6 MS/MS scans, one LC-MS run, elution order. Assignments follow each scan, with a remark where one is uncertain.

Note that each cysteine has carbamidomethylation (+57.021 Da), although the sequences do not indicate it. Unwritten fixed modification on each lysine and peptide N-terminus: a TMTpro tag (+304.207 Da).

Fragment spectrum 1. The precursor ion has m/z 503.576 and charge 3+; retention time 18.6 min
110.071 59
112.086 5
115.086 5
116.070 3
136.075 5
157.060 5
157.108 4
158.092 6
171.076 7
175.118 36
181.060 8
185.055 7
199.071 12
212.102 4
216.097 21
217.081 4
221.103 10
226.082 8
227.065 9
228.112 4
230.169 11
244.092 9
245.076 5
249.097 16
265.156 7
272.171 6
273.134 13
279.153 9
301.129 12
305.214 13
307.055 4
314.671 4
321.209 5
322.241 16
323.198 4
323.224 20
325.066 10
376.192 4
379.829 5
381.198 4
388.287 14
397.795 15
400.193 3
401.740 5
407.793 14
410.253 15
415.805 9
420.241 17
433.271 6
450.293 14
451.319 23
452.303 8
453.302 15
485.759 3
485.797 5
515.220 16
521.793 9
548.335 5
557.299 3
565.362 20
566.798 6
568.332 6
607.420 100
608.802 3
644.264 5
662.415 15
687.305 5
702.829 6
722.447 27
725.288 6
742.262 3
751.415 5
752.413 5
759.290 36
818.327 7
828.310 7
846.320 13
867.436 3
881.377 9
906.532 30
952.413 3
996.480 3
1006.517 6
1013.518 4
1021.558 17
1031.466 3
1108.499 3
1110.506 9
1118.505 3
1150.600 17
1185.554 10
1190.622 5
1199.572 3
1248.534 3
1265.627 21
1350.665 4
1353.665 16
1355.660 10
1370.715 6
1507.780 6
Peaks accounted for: no ion series assigned
Peptide call: no reliable match
Measured neutral mass: 1507.706 Da

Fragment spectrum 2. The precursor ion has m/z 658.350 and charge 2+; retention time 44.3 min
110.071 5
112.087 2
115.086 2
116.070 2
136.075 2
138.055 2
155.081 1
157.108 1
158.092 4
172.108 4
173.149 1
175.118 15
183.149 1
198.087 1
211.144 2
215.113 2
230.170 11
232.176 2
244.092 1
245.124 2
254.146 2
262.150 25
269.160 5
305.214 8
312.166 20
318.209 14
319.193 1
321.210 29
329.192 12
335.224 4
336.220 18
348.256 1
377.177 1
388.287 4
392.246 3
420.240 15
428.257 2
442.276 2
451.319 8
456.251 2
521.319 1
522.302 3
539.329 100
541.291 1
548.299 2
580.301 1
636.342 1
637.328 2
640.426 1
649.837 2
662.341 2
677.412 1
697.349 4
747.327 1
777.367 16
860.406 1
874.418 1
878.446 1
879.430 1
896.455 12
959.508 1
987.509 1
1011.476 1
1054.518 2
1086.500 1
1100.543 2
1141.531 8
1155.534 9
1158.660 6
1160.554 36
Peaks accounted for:
175.118 → y1
329.192 → y3
442.276 → y4
539.329 → y5
896.455 → y8
420.240 → b1
548.299 → b2
662.341 → b3
777.367 → b4
874.418 → b5
987.509 → b6
157.108 → y1-H2O
158.092 → y1-NH3
215.113 → y2-NH3
312.166 → y3-NH3
522.302 → y5-NH3
636.342 → y6-H2O
637.328 → y6-NH3
878.446 → y8-H2O
879.430 → y8-NH3
392.246 → a1
959.508 → a6
649.837 → p-NH3²⁺
155.081 → PG internal
183.149 → PL-CO internal
211.144 → PL internal
112.087 → immonium R-NH3
305.214 → intact tag
Peptide call: N[Deamidated]QNDPLPGR, firm
Formula: C49[13C]7H91N15[15N]2O19 | Share of listed intensity explained: 51% | From protein: Cold shock domain-containing protein E1 (Csde1, Q91W50) | Measured neutral mass: 1314.685 Da

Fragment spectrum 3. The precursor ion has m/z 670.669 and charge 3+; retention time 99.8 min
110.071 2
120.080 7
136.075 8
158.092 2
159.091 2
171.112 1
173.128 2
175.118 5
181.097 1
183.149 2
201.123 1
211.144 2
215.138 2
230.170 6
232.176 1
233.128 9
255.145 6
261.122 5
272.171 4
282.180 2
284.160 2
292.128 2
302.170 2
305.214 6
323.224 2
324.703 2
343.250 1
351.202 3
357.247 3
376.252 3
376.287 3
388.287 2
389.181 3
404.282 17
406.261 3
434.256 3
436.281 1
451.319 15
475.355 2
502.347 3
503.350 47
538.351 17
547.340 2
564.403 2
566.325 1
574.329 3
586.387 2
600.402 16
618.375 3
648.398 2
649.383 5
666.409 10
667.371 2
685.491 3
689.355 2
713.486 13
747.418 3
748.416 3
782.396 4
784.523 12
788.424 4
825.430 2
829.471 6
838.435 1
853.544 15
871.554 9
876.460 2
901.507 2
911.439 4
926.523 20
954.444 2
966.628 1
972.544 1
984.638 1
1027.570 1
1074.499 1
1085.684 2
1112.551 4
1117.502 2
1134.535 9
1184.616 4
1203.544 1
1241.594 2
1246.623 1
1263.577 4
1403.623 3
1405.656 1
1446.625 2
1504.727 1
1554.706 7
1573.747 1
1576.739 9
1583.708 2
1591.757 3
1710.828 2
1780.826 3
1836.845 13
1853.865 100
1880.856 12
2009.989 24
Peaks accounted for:
175.118 → y1
272.171 → y2
1112.551 → y10
1263.577 → y11
1576.739 → y14
434.256 → b1
547.340 → b2
618.375 → b3
747.418 → b4
1405.656 → b10
1504.727 → b11
1591.757 → b12
158.092 → y1-NH3
255.145 → y2-NH3
1446.625 → y13-NH3
1573.747 → b12-H2O
406.261 → a1
2009.989 → p
120.080 → immonium F
136.075 → immonium Y
305.214 → intact tag
Peptide call: EIAEEYGGVMVSFPR with a sodium ion in place of a proton (+21.982 Da); the site is not settled, tentative
Measured neutral mass: 2008.985 Da

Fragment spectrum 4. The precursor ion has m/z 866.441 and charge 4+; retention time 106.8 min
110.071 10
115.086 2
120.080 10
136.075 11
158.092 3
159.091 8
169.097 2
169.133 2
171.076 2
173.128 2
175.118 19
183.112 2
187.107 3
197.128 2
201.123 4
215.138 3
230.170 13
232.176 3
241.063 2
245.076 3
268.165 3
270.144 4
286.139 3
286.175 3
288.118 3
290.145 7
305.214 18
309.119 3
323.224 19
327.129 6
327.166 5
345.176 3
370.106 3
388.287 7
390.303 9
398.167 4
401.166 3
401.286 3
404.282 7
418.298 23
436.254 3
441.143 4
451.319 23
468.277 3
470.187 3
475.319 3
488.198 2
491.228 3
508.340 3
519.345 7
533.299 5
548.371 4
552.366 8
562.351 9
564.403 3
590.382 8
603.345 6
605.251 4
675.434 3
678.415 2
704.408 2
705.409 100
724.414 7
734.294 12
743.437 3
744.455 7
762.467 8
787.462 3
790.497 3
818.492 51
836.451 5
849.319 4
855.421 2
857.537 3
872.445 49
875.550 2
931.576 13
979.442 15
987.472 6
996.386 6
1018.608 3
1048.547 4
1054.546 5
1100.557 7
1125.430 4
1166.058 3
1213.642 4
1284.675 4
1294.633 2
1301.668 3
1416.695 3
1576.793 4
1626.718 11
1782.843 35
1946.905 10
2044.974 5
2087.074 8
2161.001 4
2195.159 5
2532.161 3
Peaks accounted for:
175.118 → y1
290.145 → y2
605.251 → y5
734.294 → y6
849.319 → y7
996.386 → y8
1125.430 → y9
1782.843 → y12
2044.974 → y14
2532.161 → y19
418.298 → b1
519.345 → b2
590.382 → b3
705.409 → b4
818.492 → b5
931.576 → b6
1018.608 → b7
158.092 → y1-NH3
390.303 → a1
790.497 → a5
173.128 → LS-CO internal
183.112 → LS-H2O internal
201.123 → LS internal
245.076 → DE internal
286.139 → N[Deamidated]GI internal
288.118 → TAD internal
401.166 → N[Deamidated]GID internal
562.351 → KE internal
787.462 → PQKE internal
120.080 → immonium F
136.075 → immonium Y
305.214 → intact tag
Peptide call: ITADLLSN[Deamidated]GIDVYPQKEFDEDAEDR, firm
Formula: C139[13C]14H238N32[15N]4O54 | Share of listed intensity explained: 50% | From protein: Septin-9 (Septin9, Q80UG5) | Measured neutral mass: 3461.735 Da

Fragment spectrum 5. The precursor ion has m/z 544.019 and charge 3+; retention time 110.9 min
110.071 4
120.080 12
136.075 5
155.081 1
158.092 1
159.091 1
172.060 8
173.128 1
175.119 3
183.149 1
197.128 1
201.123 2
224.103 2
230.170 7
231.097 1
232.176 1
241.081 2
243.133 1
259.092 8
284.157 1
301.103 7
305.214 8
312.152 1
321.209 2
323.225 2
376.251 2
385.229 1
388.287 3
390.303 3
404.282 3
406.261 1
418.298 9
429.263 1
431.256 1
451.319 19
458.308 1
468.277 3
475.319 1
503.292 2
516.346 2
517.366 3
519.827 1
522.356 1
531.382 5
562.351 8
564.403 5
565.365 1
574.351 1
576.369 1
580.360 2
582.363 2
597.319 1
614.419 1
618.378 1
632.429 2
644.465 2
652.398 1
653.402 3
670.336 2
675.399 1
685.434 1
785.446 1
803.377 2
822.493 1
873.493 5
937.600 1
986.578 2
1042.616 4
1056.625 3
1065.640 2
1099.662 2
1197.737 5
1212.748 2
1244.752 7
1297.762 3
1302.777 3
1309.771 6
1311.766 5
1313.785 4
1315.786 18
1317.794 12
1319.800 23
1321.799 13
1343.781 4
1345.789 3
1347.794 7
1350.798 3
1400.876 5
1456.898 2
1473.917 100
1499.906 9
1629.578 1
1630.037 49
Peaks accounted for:
451.319 → y1
564.403 → y2
873.493 → y5
986.578 → y6
1099.662 → y7
1212.748 → y8
418.298 → b1
531.382 → b2
644.465 → b3
390.303 → a1
1630.037 → p
305.214 → intact tag
Peptide call: LILIGETIK with a sodium ion in place of a proton (+21.982 Da); the site is not settled, tentative
Measured neutral mass: 1629.035 Da

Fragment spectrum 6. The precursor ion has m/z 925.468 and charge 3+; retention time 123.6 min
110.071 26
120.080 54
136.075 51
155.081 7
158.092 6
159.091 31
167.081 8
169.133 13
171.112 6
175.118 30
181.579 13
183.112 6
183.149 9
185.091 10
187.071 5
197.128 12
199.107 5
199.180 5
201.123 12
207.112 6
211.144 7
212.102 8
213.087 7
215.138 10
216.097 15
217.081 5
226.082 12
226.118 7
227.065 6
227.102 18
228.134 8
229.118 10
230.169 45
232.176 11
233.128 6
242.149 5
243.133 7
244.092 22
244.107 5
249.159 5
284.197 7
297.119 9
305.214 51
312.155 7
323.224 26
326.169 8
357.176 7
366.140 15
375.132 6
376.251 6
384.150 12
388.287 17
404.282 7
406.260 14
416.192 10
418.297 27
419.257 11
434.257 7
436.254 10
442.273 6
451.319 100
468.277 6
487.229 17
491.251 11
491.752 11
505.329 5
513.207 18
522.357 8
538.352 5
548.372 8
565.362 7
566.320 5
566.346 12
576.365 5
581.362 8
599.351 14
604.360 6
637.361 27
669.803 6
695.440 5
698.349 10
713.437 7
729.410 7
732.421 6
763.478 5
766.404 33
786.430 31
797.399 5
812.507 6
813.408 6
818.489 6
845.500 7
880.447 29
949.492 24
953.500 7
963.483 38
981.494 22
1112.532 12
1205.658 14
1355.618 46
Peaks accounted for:
451.319 → y1
566.346 → y2
729.410 → y3
786.430 → y4
949.492 → y5
419.257 → b1
566.320 → b2
637.361 → b3
766.404 → b4
880.447 → b5
981.494 → b6
1112.532 → b7
1355.618 → b9
963.483 → b6-H2O
953.500 → a6
284.197 → LLG internal
357.176 → NEL internal
375.132 → MNE internal
120.080 → immonium F
136.075 → immonium Y
159.091 → immonium W
305.214 → intact tag
Peptide call: NFAENTMNELLGWYGYDK as its M+1 isotope, firm
Formula: C114[13C]14H187N25[15N]4O37S | Share of listed intensity explained: 43% | From protein: Sine oculis-binding protein homolog (Sobp, Q0P5V2) | Measured neutral mass: 2773.382 Da (M+1 peak)

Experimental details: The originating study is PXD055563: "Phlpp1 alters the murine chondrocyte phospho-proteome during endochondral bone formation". The sample comes from Mus musculus. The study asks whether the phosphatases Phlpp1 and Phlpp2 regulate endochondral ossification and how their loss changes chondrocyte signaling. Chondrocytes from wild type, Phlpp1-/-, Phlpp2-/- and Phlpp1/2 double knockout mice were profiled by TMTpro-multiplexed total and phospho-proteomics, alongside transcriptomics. Conditions of this sample: material: chondrocytes; extract: total protein (unenriched); fraction: 10. Proteolytic enzyme: trypsin. MS used: Orbitrap Fusion Lumos.